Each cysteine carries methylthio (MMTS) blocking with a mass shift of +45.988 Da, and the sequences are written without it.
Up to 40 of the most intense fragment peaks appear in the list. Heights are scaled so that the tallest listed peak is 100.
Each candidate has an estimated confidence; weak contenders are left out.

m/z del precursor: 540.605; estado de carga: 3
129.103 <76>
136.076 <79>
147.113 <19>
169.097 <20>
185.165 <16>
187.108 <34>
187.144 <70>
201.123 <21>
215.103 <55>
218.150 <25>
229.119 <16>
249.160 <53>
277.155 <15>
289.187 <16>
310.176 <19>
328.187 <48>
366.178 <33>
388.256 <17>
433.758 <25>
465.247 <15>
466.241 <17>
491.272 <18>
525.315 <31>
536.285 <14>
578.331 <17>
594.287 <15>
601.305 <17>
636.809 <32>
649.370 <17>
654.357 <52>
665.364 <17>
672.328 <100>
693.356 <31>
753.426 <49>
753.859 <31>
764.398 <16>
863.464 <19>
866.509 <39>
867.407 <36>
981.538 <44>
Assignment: YLTM(ox)NEVGYVSTVK
ID confidence: 0.80
Precursor neutral mass: 1618.793 Da
Fragment assignments: y1 +K 147.113 | y7 753.426 | y9 +EV 981.538 | y9 2+ 491.272 | y12 2+ +TM(ox)N 672.328 | b2 +YL 277.155 | b7 867.407 | y1-H2O 129.103 | a2 249.160 | Imm-Y 136.076

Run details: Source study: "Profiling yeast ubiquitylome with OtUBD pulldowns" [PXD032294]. The specimen is from Saccharomyces cerevisiae. Sample conditions: material: whole cell lysate, affinity pulldown eluate; medium: YPD; time: mid-exponential phase. Digestion was done with trypsin. Mass spectrometer: Q Exactive.